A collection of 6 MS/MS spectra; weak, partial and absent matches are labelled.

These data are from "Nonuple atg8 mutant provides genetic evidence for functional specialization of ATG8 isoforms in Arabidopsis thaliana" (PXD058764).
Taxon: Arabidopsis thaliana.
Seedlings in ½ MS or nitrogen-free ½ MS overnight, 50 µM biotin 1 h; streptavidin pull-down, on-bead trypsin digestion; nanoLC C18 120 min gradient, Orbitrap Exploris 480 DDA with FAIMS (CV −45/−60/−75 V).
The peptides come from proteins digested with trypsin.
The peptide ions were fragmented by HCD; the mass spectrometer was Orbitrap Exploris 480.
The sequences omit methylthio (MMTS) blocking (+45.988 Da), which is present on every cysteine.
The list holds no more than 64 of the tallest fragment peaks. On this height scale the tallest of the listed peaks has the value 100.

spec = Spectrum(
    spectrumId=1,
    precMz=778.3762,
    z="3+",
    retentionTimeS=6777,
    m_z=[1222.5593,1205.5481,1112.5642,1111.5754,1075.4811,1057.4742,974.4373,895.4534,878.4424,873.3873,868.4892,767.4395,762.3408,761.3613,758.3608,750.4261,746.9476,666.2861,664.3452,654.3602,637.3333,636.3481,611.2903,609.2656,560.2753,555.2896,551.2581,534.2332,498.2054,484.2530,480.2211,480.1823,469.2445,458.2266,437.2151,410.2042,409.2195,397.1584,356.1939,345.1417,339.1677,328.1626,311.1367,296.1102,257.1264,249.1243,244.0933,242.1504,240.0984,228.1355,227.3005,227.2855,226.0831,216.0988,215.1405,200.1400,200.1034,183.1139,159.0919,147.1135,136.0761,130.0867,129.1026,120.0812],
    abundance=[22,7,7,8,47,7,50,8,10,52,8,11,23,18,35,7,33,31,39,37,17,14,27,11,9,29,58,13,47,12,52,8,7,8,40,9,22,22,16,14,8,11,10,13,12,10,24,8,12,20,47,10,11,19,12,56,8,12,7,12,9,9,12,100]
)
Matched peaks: 147.1135 -> y(1); 296.1102 -> y(2); 397.1584 -> y(3); 498.2054 -> y(4); 611.2903 -> y(5); 758.3608 -> y(6); 873.3873 -> y(7); 974.4373 -> y(8); 1075.4811 -> y(9); 1222.5593 -> y(10); 228.1355 -> b(2); 356.1939 -> b(3); 484.2530 -> b(4); 555.2896 -> b(5); 654.3602 -> b(6); 767.4395 -> b(7); 868.4892 -> b(8); 1111.5754 -> b(10); 129.1026 -> y(1)-H2O; 130.0867 -> y(1)-NH3; 1057.4742 -> y(9)-H2O; 339.1677 -> b(3)-NH3; 636.3481 -> b(6)-H2O; 637.3333 -> b(6)-NH3; 200.1400 -> a(2); 200.1034 -> int(QA); 215.1405 -> int(LT); 216.0988 -> int(TN); 226.0831 -> int(NE-H2O); 242.1504 -> int(LQ); 244.0933 -> int(NE); 249.1243 -> int(FT); 257.1264 -> int(QQ); 328.1626 -> int(QQA); 345.1417 -> int(TNE); 458.2266 -> int(LTNE); 120.0812 -> immonium F
Peptide: NLQQAVLTNEFTTN[+0.9840]FITTCK, probability 99%
Modifications: deamidation on N14 | Precursor error: -0.5 ppm | Cleavages seen: 17 of 19 | Source protein: Probable disease resistance protein At5g45490 (At5g45490, Q9FHI7)

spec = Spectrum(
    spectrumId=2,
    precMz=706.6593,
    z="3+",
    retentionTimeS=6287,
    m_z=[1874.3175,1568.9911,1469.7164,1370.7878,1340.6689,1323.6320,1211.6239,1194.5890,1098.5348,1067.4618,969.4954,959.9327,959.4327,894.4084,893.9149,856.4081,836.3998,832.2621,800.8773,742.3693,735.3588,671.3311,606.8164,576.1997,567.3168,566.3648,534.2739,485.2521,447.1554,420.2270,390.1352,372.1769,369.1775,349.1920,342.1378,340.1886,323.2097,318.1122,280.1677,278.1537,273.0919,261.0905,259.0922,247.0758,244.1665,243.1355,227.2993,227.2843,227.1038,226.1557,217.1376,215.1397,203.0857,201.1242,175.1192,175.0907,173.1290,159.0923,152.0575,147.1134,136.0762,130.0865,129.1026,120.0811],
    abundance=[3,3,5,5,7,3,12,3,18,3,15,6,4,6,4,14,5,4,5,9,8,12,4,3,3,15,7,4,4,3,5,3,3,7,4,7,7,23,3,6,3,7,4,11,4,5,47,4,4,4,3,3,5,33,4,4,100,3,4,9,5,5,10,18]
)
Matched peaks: 147.1134 -> y(1); 278.1537 -> y(2); 349.1920 -> y(3); 420.2270 -> y(4); 534.2739 -> y(5); 671.3311 -> y(6); 742.3693 -> y(7); 856.4081 -> y(8); 969.4954 -> y(9); 485.2521 -> y(9)²⁺; 1098.5348 -> y(10); 1211.6239 -> y(11); 1340.6689 -> y(12); 1469.7164 -> y(13); 735.3588 -> y(13)²⁺; 800.8773 -> y(14)²⁺; 836.3998 -> y(15)²⁺; 893.9149 -> y(16)²⁺; 959.4327 -> y(17)²⁺; 201.1242 -> b(2); 129.1026 -> y(1)-H2O; 130.0865 -> y(1)-NH3; 1194.5890 -> y(11)-NH3; 1323.6320 -> y(12)-NH3; 173.1290 -> a(2); 175.0907 -> int(AM-CO); 203.0857 -> int(AM); 215.1397 -> int(EL-CO); 243.1355 -> int(EL); 247.0758 -> int(MD); 259.0922 -> int(EE); 261.0905 -> int(ME); 318.1122 -> int(MDA); 372.1769 -> int(EEL); 390.1352 -> int(MEE); 447.1554 -> int(DAME); 894.4084 -> y(16)²⁺ isotope; 959.9327 -> y(17)²⁺ isotope
Peptide: SLMDAMEELELNAHNAAMK, probability 99%
Modifications: none | Precursor error: -1.5 ppm | Cleavages seen: 17 of 18

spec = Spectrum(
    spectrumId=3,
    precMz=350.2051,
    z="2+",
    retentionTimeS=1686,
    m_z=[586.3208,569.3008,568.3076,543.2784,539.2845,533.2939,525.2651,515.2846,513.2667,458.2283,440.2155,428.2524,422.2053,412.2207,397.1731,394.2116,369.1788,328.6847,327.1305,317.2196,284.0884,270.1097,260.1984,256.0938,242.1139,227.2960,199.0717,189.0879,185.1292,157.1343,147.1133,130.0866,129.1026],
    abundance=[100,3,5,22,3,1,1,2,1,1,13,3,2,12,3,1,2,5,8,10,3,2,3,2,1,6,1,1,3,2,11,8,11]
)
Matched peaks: 147.1133 -> y(1); 260.1984 -> y(2); 317.2196 -> y(3); 428.2524 -> y(4); 515.2846 -> y(5); 586.3208 -> y(6); 185.1292 -> b(2); 440.2155 -> b(5); 129.1026 -> y(1)-H2O; 130.0866 -> y(1)-NH3; 568.3076 -> y(6)-H2O; 569.3008 -> y(6)-NH3; 422.2053 -> b(5)-H2O; 157.1343 -> a(2); 412.2207 -> a(5); 199.0717 -> int(SE[-18.0106]); 256.0938 -> int(SE[-18.0106]G); 270.1097 -> int(ASE[-18.0106]); 327.1305 -> int(ASE[-18.0106]G); 369.1788 -> int(SE[-18.0106]GL)
Peptide: IASE[-18.0106]GLK, probability 55%; else IAS[-18.0106]EGLK, probability 30%
The doubt is over which residue is modified.

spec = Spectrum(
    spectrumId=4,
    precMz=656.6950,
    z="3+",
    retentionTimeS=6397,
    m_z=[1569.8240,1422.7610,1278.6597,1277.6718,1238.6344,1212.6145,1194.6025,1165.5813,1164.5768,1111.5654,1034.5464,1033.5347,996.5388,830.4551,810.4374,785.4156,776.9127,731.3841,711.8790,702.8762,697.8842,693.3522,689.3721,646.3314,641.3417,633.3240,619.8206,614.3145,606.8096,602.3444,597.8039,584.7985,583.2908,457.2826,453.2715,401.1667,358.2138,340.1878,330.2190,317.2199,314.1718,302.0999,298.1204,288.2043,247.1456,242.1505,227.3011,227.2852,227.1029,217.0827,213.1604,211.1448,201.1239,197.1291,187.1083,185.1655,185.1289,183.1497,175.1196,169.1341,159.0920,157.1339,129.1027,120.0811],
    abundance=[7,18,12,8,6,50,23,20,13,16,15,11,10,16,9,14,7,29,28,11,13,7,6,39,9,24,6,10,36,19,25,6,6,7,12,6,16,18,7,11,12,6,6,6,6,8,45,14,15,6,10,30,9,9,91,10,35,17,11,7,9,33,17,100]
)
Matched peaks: 187.1083 -> y(2); 185.1289 -> b(2); 314.1718 -> b(3); 614.3145 -> b(6); 810.4374 -> b(8); 996.5388 -> b(10); 1111.5654 -> b(11); 1212.6145 -> b(12); 606.8096 -> b(12)²⁺; 1422.7610 -> b(14); 711.8790 -> b(14)²⁺; 1569.8240 -> b(15); 785.4156 -> b(15)²⁺; 693.3522 -> b(7)-H2O; 1194.6025 -> b(12)-H2O; 597.8039 -> b(12)-H2O²⁺; 646.3314 -> b(13)-H2O²⁺; 702.8762 -> b(14)-H2O²⁺; 157.1339 -> a(2); 169.1341 -> int(PV-CO); 183.1497 -> int(PL-CO); 185.1655 -> int(VI-CO); 197.1291 -> int(PV); 211.1448 -> int(PL); 213.1604 -> int(VI); 217.0827 -> int(DT); 247.1456 -> int(FV); 302.0999 -> int(EDG); 358.2138 -> int(PLF); 457.2826 -> int(PLFV); 120.0811 -> immonium F
Peptide: LAEDGKPVSVDTPLFVIAP, probability 99%
Modifications: none | Precursor error: +0.8 ppm | Cleavages seen: 10 of 18

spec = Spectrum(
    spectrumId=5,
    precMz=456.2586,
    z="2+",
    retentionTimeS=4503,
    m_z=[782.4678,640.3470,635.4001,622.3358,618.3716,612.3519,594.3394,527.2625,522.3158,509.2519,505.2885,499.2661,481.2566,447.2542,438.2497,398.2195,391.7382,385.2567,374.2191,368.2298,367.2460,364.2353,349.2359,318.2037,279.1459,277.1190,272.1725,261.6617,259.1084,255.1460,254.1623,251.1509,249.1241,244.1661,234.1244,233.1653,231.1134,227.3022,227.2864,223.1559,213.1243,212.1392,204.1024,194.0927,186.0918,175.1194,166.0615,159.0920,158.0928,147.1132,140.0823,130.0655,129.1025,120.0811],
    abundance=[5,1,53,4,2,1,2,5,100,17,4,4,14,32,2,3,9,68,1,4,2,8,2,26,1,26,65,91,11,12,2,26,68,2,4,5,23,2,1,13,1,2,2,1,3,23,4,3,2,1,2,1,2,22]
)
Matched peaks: 175.1194 -> y(1); 272.1725 -> y(2); 385.2567 -> y(3); 522.3158 -> y(4); 261.6617 -> y(4)²⁺; 635.4001 -> y(5); 318.2037 -> y(5)²⁺; 782.4678 -> y(6); 391.7382 -> y(6)²⁺; 277.1190 -> b(2); 527.2625 -> b(4); 640.3470 -> b(5); 158.0928 -> y(1)-NH3; 254.1623 -> y(2)-H2O; 255.1460 -> y(2)-NH3; 367.2460 -> y(3)-H2O; 368.2298 -> y(3)-NH3; 505.2885 -> y(4)-NH3; 618.3716 -> y(5)-NH3; 259.1084 -> b(2)-H2O; 509.2519 -> b(4)-H2O; 622.3358 -> b(5)-H2O; 249.1241 -> a(2); 499.2661 -> a(4); 612.3519 -> a(5); 447.2542 -> parent-H2O²⁺; 223.1559 -> int(LH-CO); 251.1509 -> int(LH); 364.2353 -> int(LHL); 398.2195 -> int(FLH); 120.0811 -> immonium F
Peptide: EFLHLPR, probability 99%
Modifications: none | Precursor error: +0.2 ppm | Cleavages seen: 6 of 6

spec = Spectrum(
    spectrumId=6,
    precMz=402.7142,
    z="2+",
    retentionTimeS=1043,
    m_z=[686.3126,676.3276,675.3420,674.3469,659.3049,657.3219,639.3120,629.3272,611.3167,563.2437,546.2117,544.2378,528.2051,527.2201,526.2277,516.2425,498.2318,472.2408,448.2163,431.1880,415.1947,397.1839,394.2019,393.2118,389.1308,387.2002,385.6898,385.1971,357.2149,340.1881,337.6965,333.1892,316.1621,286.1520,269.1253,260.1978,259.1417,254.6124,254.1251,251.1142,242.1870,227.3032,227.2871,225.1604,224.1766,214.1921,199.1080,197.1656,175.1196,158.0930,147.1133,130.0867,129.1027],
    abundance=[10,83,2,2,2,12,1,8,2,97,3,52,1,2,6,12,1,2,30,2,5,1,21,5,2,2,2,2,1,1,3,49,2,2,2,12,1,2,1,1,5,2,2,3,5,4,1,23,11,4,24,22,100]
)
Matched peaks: 175.1196 -> y(1); 333.1892 -> y(3); 448.2163 -> y(4); 563.2437 -> y(5); 676.3276 -> y(6); 242.1870 -> b(2); 357.2149 -> b(3); 472.2408 -> b(4); 158.0930 -> y(1)-NH3; 259.1417 -> y(2)-NH3; 316.1621 -> y(3)-NH3; 431.1880 -> y(4)-NH3; 546.2117 -> y(5)-NH3; 659.3049 -> y(6)-NH3; 224.1766 -> b(2)-H2O; 225.1604 -> b(2)-NH3; 340.1881 -> b(3)-NH3; 214.1921 -> a(2); 394.2019 -> parent-NH3²⁺; 389.1308 -> int(DDGT)
Peptide: KIDDGTR, probability 99%
Modifications: none | Precursor error: +0.1 ppm | Cleavages seen: 5 of 6